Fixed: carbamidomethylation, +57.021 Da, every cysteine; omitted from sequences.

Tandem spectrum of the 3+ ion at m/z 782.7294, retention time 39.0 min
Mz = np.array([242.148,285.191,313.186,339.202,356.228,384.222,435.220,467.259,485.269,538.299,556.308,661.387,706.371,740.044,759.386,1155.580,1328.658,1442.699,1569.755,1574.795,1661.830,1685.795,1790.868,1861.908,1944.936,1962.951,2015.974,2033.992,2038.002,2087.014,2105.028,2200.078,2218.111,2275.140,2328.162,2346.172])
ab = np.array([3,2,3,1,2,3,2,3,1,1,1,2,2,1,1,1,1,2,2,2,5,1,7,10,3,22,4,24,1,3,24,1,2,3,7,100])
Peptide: AGLAATAESYKQHNQDLINSSK
Reliability: 0.99
Alternatives: nothing close
Mods: none | Calculated mass: 2345.1612 Da | Error: +2.2 ppm | Share of listed intensity explained: 95% | Precursor neutral mass: 2345.166 Da
Peaks accounted for:
| m/z | ion |
|---|---|
| 242.148 | b3 |
| 285.191 | a4 |
| 313.186 | b4 |
| 356.228 | a5 |
| 384.222 | b5 |
| 435.220 | y4 |
| 467.259 | b6-H2O |
| 485.269 | b6 |
| 538.299 | b7-H2O |
| 556.308 | b7 |
| 661.387 | y6 |
| 706.371 | y12++ |
| 740.044 | y20+++ |
| 759.386 | y7-NH3 |
| 1155.580 | y10 |
| 1328.658 | b13 |
| 1442.699 | b14 |
| 1574.795 | y13 |
| 1661.830 | y14 |
| 1685.795 | b16 |
| 1790.868 | y15 |
| 1861.908 | y16 |
| 1944.936 | y17-H2O |
| 1962.951 | y17 |
| 2015.974 | y18-H2O |
| 2033.992 | y18 |
| 2087.014 | y19-H2O |
| 2105.028 | y19 |
| 2200.078 | b21 |
| 2218.111 | y20 |
| 2275.140 | y21 |
| 2346.172 | precursor |

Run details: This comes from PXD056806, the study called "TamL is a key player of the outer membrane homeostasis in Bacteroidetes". Sample source (organism): Flavobacterium johnsoniae. Recorded for this sample: medium: CYE medium. Cleavage enzyme: trypsin. Acquired on timsTOF Pro.